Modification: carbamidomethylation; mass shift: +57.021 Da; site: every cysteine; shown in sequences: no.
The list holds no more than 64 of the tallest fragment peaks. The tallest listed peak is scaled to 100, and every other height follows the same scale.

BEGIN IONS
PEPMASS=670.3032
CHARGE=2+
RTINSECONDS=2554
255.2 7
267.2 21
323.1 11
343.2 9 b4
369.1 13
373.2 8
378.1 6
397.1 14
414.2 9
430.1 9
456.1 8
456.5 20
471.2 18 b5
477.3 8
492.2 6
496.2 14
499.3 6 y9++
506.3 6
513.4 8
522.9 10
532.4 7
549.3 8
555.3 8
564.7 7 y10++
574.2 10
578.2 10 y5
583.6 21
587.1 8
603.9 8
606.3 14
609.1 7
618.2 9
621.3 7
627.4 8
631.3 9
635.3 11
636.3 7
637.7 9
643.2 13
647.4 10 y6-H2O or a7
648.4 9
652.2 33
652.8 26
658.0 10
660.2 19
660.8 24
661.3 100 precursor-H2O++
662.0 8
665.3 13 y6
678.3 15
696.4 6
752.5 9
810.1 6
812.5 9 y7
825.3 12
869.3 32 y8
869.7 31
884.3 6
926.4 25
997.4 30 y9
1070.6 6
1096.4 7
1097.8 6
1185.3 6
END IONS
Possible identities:
- GPGMQGFSSSTQR - secure, 99%
Elemental formula: C54H86N18O20S; Theoretical neutral mass: 1338.5986 Da; Precursor mass error: -5.1 ppm; Bonds covered: 6 of 12; Order taken from the database: G1-G3, S9-R13

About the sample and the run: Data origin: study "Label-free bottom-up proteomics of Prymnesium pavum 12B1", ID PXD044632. Sample species: Prymnesium parvum. Proteins were proteolysed with trypsin. The peptide ions were fragmented by CID; the mass spectrometer was Orbitrap Fusion. MS2 resolution: low (0.5 m/z tolerance).